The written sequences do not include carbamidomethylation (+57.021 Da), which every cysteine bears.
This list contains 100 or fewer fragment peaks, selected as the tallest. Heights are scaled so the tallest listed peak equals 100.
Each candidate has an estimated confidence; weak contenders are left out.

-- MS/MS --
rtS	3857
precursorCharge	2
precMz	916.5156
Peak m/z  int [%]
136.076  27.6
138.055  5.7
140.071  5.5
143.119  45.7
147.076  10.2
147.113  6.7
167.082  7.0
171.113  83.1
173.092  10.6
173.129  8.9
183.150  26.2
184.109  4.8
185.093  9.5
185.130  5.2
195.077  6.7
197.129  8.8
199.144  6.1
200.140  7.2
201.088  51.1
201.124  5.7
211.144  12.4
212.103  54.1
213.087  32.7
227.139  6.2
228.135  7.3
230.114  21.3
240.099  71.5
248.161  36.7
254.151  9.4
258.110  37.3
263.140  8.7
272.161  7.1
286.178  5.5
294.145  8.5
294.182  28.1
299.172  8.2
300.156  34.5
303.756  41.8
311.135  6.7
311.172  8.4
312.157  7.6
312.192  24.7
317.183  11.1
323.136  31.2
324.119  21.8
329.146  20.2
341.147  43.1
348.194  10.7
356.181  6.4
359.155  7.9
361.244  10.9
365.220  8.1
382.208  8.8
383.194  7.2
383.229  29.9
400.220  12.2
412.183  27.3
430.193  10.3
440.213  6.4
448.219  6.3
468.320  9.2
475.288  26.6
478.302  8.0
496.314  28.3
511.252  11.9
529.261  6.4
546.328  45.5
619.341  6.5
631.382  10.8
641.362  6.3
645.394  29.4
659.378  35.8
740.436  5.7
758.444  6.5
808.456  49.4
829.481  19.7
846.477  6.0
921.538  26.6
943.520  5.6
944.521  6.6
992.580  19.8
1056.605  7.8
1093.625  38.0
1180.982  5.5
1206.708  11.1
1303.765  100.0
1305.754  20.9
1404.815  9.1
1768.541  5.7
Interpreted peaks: [(136.076, "Imm-Y"), (143.119, "a2"), (147.113, "y1"), (171.113, "b2"), (248.161, "y2"), (272.161, "a3"), (286.178, "internal-LTA"), (294.182, "internal-TPL-H2O"), (299.172, "internal-ANL"), (300.156, "b3"), (311.135, "internal-AEQ-H2O"), (312.192, "internal-TPL"), (329.146, "internal-AEQ"), (341.147, "internal-EQT-H2O"), (348.194, "internal-ALY"), (359.155, "internal-EQT"), (361.244, "y3"), (383.229, "internal-PLTA"), (400.220, "internal-ANLT"), (430.193, "internal-AEQT"), (448.219, "internal-YVAN"), (475.288, "y4"), (496.314, "internal-PLTAL"), (511.252, "b5-H2O"), (529.261, "b5"), (546.328, "y5"), (645.394, "y6"), (659.378, "internal-PLTALY"), (808.456, "y7"), (921.538, "y8"), (992.580, "y9"), (1093.625, "y10"), (1206.708, "y11"), (1303.765, "y12"), (1404.815, "y13")]
Match: VAEQTPLTALYVANLTK, probability 0.99
Mods: none; Calculated monoisotopic mass: 1831.0091 Da; Matched intensity: 54%; Neutral mass: 1831.017 Da; Stretches of unproven order: V1-A2

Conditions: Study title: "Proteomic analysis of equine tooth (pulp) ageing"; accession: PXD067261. The biological source of the sample is Equus caballus. Conditions of this sample: material: dental pulp of cheek tooth; extract: guanidine hydrochloride extract. The digestion used trypsin. The instrument was Q Exactive HF.